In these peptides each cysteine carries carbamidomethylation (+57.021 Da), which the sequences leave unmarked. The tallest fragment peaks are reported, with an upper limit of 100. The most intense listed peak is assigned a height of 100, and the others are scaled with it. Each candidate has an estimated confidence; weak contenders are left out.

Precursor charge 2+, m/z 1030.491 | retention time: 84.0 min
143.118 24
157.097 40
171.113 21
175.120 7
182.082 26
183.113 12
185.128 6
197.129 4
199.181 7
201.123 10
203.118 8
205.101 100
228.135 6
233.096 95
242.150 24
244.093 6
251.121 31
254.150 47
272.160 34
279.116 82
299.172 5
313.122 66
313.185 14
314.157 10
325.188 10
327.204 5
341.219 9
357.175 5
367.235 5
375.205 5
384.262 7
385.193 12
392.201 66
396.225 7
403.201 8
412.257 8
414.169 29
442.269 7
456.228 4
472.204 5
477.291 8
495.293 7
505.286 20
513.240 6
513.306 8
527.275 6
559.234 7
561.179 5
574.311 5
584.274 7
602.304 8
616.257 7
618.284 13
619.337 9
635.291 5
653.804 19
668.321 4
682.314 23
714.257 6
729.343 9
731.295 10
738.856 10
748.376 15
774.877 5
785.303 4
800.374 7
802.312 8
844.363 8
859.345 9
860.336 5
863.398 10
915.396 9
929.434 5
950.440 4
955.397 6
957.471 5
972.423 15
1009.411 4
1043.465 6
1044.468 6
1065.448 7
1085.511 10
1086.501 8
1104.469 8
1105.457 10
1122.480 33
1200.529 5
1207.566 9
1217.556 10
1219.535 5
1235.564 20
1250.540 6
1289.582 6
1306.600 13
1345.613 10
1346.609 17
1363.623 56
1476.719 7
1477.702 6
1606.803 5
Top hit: FMIINEDSDGIAGIAVTMY
Reliability: firm
Not ruled out: none close
Monoisotopic mass: 2058.9642 Da; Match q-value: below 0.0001; Source protein: Uncharacterized protein (GPY51_05945, A0A6L9JHU2); Residues whose order the peaks leave open: F1-M2, N5-E6
Labelled peaks: 182.082: y1, 242.150: GIA internal, 251.121: a2, 254.150: AVT-H2O internal, 272.160: AVT internal, 279.116: b2, 299.172: GIAG internal, 313.122: y2, 313.185: AGIA internal, 341.219: IIN internal, 357.175: INE internal, 392.201: b3, 403.201: AVTM internal, 414.169: y3, 472.204: INED internal, 477.291: a4, 505.286: b4, 513.240: y4, 584.274: y5, 602.304: b5-NH3, 748.376: b6, 863.398: b7, 950.440: b8, 1065.448: b9, 1104.469: b10-H2O, 1105.457: b10-NH3, 1122.480: b10, 1207.566: a11, 1217.556: b11-H2O, 1235.564: b11, 1289.582: b12-NH3, 1306.600: b12, 1345.613: b13-H2O, 1346.609: b13-NH3, 1363.623: b13, 1476.719: b14, 1477.702: b14 13C

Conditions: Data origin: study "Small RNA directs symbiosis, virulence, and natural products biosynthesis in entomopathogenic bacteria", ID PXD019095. The sample was sourced from Photorhabdus laumondii. Protease: trypsin. Acquisition was done on Q Exactive.